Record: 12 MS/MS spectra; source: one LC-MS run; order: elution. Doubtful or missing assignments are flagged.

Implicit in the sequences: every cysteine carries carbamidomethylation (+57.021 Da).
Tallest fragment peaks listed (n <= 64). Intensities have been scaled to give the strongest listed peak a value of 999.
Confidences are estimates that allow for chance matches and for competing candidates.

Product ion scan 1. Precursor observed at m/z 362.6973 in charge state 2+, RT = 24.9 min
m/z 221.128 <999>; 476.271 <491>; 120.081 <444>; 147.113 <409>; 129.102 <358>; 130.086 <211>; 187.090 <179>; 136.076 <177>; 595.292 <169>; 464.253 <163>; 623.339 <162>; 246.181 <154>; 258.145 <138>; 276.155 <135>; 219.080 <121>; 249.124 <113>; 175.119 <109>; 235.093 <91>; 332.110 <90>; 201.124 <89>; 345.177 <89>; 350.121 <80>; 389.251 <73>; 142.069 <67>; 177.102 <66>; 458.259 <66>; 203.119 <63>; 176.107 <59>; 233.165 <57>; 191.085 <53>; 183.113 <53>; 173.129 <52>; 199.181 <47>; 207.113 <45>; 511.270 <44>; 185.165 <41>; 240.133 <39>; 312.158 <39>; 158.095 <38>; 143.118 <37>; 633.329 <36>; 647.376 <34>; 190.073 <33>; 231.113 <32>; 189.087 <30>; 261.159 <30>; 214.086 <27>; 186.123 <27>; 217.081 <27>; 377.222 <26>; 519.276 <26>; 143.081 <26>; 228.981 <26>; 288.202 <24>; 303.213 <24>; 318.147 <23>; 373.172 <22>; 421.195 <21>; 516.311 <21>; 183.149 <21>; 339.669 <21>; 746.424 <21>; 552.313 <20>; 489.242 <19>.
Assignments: nothing assigned
Putative peptide: no peptide assigned

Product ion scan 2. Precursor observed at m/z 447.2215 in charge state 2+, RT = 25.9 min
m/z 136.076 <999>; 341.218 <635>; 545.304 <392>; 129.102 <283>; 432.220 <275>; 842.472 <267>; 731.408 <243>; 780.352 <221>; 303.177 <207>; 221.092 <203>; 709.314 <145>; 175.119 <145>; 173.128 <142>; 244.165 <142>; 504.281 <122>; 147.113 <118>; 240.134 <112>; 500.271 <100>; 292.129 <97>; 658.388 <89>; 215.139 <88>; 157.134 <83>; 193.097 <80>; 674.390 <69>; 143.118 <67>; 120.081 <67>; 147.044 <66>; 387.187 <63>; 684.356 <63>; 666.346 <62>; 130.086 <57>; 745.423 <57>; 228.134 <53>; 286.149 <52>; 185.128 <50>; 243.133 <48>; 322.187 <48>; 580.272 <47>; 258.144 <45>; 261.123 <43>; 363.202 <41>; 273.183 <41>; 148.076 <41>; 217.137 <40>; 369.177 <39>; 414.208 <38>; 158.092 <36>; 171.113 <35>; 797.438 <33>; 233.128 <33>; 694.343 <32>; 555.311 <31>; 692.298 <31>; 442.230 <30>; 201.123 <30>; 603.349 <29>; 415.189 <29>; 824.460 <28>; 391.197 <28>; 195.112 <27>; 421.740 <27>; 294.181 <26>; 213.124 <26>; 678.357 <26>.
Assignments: 780.352: y6, 709.314: y5, 175.119: y1, 157.134: a2, 120.081: imm(F), 185.128: b2, 322.187: y2, 580.272: y4, 158.092: y1-NH3
Putative peptide: IAEEEFR
Match probability: 85%
Formula: C39H60N10O14
Further peaks fit a co-eluting peptide: YGAVYPPK (2+), giving 147.113: y1, 221.092: b2, 244.165: y2, 292.129: b3, 341.218: y3, 391.197: b4, 504.281: y4, 603.349: y5, 674.390: y6, 731.408: y7

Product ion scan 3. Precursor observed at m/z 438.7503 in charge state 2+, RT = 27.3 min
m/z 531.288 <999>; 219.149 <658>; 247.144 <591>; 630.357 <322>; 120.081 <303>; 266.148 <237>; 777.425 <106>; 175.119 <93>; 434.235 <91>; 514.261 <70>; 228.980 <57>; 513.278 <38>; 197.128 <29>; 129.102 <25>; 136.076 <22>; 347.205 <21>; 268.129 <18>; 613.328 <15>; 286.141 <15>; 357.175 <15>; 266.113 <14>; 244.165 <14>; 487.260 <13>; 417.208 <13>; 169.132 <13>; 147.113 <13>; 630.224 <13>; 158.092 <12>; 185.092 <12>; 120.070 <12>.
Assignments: 531.288: y5, 219.149: a2, 247.144: b2, 630.357: y6, 120.081: imm(F), 266.148: y5^2, 777.425: y7, 175.119: y1, 434.235: y4, 514.261: y5-NH3, 513.278: y5-H2O, 197.128: int. VP, 347.205: y3, 268.129: int. PST-H2O, 613.328: b6-H2O, 286.141: int. PST, 357.175: int. PSTA, 417.208: y4-NH3, 169.132: int. VP-CO, 158.092: y1-NH3, 185.092: int. PS
Putative peptide: VFVPSTAR
Match probability: 98%
Formula: C40H65N11O11

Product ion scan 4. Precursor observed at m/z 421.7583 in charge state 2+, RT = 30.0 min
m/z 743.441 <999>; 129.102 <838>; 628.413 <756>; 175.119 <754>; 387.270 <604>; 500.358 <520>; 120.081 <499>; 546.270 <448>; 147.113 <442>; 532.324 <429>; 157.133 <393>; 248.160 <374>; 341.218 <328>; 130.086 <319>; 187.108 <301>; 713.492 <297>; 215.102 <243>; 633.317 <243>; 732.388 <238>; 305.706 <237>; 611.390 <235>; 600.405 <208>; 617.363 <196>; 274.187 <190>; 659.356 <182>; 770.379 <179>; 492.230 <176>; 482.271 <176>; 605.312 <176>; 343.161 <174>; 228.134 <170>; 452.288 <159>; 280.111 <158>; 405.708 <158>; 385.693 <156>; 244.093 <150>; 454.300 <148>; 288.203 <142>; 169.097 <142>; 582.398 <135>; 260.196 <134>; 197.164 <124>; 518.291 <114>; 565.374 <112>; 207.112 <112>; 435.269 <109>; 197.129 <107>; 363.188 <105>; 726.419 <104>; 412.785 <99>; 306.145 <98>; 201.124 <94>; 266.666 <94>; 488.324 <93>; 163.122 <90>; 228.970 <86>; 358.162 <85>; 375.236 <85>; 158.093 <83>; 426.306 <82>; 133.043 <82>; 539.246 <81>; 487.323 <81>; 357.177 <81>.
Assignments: 743.441: y6, 628.413: y5, 175.119: y1, 387.270: y3, 500.358: y4, 341.218: int. QIV, 187.108: a2, 215.102: b2, 611.390: y5-NH3, 343.161: b3, 454.300: int. QIVI, 288.203: y2, 726.419: y6-NH3, 158.093: y1-NH3, 357.177: int. DQI
Putative peptide: VDQIVIR
Match probability: 95%
Formula: C37H67N11O11

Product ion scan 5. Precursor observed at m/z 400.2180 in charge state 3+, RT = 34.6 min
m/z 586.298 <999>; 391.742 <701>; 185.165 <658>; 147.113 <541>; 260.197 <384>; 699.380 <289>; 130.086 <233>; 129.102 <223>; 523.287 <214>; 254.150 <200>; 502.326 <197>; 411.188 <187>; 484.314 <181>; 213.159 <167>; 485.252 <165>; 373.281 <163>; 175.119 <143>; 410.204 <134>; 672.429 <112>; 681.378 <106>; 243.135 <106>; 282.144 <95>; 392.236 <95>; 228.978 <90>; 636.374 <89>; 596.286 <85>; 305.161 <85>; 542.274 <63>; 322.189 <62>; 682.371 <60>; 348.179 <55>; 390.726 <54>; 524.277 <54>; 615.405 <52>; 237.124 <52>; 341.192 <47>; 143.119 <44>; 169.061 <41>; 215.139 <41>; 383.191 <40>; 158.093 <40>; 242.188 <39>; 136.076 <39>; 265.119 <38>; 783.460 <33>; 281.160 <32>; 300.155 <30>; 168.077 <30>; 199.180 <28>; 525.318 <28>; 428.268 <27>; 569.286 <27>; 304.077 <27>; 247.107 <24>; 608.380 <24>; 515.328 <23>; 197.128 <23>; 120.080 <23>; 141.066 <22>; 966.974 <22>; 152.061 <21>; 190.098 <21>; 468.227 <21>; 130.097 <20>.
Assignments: nothing assigned
Putative peptide: unknown

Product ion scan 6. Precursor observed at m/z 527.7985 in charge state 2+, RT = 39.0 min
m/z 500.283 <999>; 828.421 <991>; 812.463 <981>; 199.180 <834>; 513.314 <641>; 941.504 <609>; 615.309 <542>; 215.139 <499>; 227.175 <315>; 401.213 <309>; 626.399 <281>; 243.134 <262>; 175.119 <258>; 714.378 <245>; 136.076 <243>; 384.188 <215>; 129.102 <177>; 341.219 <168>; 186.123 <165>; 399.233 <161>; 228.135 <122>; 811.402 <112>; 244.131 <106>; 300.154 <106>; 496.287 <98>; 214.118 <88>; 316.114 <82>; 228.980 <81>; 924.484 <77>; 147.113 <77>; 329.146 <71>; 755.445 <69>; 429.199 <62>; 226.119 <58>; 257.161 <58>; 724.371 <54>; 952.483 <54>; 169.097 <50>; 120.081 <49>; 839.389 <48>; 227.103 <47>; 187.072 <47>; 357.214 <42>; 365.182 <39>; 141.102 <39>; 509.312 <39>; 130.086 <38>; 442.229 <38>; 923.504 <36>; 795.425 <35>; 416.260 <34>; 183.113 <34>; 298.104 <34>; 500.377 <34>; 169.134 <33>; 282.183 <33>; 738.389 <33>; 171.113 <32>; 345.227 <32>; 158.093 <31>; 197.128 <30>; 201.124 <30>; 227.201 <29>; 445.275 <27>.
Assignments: 500.283: y4, 828.421: y7, 199.180: a2, 941.504: y8, 615.309: y5, 227.175: b2, 401.213: y3, 175.119: y1, 714.378: y6, 384.188: y3-NH3, 341.219: b3, 186.123: int. NV-CO, 228.135: int. LN, 214.118: int. NV, 924.484: y8-NH3, 329.146: int. NVD, 227.103: int. PE, 442.229: int. LNVD, 169.134: int. VP-CO, 158.093: y1-NH3, 197.128: int. VP
Putative peptide: ILNVDVPER
Match probability: 99%
Formula: C46H79N13O15

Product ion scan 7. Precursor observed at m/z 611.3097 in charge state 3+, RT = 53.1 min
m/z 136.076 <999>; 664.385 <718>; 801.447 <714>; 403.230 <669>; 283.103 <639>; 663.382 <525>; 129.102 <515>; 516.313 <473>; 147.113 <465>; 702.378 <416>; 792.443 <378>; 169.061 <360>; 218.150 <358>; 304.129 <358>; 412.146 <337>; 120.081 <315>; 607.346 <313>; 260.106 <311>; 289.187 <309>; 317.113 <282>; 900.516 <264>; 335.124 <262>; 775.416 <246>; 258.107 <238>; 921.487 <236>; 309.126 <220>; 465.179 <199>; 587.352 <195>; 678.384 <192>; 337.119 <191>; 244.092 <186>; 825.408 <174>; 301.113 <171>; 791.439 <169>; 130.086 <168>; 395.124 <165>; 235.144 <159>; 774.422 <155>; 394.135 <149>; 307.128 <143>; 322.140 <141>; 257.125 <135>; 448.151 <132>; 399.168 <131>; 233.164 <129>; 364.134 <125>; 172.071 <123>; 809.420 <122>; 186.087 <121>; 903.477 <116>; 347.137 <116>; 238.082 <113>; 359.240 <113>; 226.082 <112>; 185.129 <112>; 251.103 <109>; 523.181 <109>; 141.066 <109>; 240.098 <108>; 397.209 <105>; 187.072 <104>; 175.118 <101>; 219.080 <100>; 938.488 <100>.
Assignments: 136.076: imm(Y), 129.102: y1-H2O, 147.113: y1, 120.081: imm(F), 607.346: y5, 678.384: y6, 130.086: y1-NH3, 235.144: b4-NH3^2, 233.164: a2, 809.420: y7, 397.209: y3
Putative peptide: LFKPSMMSTMAPLSYK
Match probability: 85%
Formula: C83H134N18O22S3

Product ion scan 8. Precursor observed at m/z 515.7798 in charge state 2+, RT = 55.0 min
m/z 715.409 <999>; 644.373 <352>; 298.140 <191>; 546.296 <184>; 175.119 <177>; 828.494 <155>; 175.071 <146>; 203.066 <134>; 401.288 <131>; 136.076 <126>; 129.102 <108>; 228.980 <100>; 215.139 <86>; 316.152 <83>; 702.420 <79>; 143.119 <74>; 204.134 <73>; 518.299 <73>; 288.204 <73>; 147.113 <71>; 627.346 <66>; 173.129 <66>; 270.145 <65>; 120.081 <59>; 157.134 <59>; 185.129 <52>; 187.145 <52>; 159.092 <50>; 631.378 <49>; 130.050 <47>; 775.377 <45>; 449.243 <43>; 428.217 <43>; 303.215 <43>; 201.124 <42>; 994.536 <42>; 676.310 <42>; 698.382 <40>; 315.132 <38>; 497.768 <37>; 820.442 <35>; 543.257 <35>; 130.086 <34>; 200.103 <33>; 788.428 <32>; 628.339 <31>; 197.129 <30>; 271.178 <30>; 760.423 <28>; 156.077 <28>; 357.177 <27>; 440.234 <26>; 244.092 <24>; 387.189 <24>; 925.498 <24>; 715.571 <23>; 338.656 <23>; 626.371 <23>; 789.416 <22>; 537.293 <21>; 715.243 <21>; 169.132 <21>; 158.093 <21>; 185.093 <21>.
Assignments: 715.409: y6, 644.373: y5, 298.140: b3-H2O, 175.119: y1, 828.494: y7, 175.071: a2, 203.066: b2, 401.288: y3, 316.152: b3, 288.204: y2, 627.346: y5-NH3, 173.129: int. SI-CO, 157.134: int. IA-CO, 185.129: int. IA, 428.217: int. IAQD, 201.124: int. SI, 698.382: y6-NH3, 315.132: int. AQD, 200.103: int. AQ, 271.178: y2-NH3, 357.177: int. QDL, 244.092: int. QD, 387.189: b4, 158.093: y1-NH3
Putative peptide: DSIAQDLLR
Match probability: 90%
Formula: C43H75N13O16

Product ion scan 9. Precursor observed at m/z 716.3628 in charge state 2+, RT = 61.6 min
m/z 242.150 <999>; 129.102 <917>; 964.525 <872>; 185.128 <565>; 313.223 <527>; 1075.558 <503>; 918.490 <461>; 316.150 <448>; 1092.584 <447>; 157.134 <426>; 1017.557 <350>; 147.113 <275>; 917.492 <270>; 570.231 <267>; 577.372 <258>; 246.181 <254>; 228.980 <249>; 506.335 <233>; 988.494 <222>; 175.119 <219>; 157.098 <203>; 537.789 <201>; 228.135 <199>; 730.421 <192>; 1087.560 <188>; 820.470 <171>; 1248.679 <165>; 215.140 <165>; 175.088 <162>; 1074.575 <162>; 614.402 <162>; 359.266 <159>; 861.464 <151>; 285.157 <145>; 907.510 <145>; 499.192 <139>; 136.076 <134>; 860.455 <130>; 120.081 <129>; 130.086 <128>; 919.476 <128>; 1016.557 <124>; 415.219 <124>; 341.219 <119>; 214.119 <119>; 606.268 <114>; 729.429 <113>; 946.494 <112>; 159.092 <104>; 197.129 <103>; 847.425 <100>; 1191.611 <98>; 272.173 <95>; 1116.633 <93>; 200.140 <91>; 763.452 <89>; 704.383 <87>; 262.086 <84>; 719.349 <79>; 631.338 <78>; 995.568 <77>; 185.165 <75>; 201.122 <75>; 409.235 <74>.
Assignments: nothing assigned
Putative peptide: no confident match

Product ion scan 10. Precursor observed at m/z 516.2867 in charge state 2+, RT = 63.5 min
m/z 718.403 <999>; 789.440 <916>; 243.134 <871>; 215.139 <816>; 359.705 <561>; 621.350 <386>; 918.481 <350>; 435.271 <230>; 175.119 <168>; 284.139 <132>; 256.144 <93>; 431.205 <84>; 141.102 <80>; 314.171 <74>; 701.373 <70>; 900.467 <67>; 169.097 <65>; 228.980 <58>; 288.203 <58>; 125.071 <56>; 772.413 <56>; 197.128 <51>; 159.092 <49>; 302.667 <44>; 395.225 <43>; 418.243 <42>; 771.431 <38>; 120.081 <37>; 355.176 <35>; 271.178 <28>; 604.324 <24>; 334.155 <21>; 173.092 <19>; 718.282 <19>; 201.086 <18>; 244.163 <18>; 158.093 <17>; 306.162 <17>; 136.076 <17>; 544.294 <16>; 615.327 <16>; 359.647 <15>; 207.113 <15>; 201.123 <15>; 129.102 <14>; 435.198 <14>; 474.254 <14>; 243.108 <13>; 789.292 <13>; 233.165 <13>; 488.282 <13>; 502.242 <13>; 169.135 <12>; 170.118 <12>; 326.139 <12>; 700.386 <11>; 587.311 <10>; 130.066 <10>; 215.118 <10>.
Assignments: 718.403: y5, 789.440: y6, 243.134: b2, 215.139: a2, 359.705: y5^2, 621.350: y4, 918.481: y7, 435.271: y3, 175.119: y1, 284.139: int. PW, 256.144: int. PW-CO, 431.205: int. PWF, 141.102: int. AP-CO, 314.171: b3, 701.373: y5-NH3, 900.467: y7-H2O, 169.097: int. AP, 288.203: y2, 772.413: y6-NH3, 159.092: imm(W), 302.667: y4-NH3^2, 395.225: y6^2, 418.243: y3-NH3, 120.081: imm(F), 355.176: int. APW, 271.178: y2-NH3, 604.324: y4-NH3, 334.155: int. WF, 173.092: int. EA-CO, 201.086: int. EA, 158.093: y1-NH3, 306.162: int. WF-CO, 544.294: int. PWFL, 502.242: int. APWF
Putative peptide: LEAPWFLR
Match probability: 98%
Formula: C51H74N12O11

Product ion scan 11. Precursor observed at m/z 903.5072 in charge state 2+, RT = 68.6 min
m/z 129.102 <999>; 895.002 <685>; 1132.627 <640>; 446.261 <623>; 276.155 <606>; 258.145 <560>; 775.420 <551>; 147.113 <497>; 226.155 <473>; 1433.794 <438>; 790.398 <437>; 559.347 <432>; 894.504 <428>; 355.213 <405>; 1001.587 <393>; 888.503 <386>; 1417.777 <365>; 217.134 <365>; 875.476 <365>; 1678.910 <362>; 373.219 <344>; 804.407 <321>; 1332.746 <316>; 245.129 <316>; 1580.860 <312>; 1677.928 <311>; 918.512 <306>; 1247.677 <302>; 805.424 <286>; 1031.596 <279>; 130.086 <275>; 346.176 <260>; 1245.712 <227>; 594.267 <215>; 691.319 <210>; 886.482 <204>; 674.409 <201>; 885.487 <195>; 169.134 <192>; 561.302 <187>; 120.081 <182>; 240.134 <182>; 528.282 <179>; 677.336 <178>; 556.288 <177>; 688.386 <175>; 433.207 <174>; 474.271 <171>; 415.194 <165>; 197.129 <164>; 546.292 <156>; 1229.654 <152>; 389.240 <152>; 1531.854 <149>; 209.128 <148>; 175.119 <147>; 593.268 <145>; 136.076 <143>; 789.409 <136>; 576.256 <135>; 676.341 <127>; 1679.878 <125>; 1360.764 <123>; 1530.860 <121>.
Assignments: 129.102: y1-H2O, 895.002: precursor-NH3^2, 276.155: y2, 258.145: y2-H2O, 147.113: y1, 894.504: precursor-H2O^2, 1417.777: b12, 1677.928: y14, 130.086: y1-NH3, 120.081: imm(F), 389.240: y3, 1531.854: b13 iso1, 1530.860: b13
Putative peptide: KLEEIMLEKGFVLEK
Match probability: 60%

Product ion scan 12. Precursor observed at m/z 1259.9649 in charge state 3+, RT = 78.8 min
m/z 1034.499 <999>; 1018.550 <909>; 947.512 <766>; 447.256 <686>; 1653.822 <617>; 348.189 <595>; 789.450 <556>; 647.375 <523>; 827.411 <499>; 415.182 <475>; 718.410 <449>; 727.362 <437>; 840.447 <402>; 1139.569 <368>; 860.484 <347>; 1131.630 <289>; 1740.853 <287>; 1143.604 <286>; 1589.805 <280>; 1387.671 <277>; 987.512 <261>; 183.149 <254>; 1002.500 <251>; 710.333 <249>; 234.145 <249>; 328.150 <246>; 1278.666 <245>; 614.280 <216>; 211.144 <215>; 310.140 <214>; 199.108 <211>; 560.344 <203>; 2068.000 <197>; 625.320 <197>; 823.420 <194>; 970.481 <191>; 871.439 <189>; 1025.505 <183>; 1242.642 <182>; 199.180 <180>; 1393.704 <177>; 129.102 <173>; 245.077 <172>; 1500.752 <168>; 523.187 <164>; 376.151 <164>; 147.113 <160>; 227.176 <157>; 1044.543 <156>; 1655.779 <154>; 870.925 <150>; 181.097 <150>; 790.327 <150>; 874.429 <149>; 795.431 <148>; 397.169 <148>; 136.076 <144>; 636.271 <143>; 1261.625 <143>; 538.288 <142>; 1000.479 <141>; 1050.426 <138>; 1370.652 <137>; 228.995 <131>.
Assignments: nothing assigned
Putative peptide: no confident match

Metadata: The sample: organism: Metallosphaera javensis and Candidatus Micrarchaeota ARM-1; material: whole cells; treatment: co-culture with symbiont ARM-1. The protease here was trypsin. Setup: Orbitrap Exploris 480, HCD.